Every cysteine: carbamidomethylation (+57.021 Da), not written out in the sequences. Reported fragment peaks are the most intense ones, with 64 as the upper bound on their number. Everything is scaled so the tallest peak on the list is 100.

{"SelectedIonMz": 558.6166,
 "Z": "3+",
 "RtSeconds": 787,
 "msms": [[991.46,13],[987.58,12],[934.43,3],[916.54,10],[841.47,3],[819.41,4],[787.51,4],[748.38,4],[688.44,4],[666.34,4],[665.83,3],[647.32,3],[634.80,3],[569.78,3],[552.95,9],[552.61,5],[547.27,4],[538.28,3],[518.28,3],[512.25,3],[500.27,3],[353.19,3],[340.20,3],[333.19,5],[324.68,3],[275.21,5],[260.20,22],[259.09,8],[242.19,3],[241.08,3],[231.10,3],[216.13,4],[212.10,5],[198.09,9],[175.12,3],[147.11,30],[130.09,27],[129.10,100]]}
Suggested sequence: QSKPNKGDATEEEIK - 99%
Mods: none | Formula: C69H116N20O28 | Calculated mass: 1672.8268 Da | Precursor mass error: +0.7 ppm | Share of listed intensity explained: 84% | Bond coverage: 9 of 14 | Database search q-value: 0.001 | Species: Dreissena polymorpha | Precursor neutral mass: 1672.828 Da
Labelled peaks: 129.10 (y1-H2O), 130.09 (y1-NH3), 147.11 (y1), 198.09 (b2-H2O), 212.10 (internal PN), 216.13 (internal SK), 231.10 (internal TE), 241.08 (internal EE-H2O), 242.19 (y2-H2O), 259.09 (internal EE), 260.20 (y2), 333.19 (b6-H2O++), 340.20 (internal KPN), 500.27 (y4-H2O), 512.25 (internal PNKGD), 518.28 (y4), 552.61 (parent-H2O+++), 552.95 (parent-NH3+++), 569.78 (b11-H2O++), 634.80 (b12-NH3++), 647.32 (y5), 665.83 (y12++), 666.34 (y12++ 13C), 748.38 (y6), 819.41 (y7), 934.43 (y8), 991.46 (y9)

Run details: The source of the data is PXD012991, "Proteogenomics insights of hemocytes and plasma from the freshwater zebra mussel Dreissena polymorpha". The sample analysed here came from Dreissena polymorpha. Cleavage enzyme: trypsin. The peptides were measured on Q Exactive.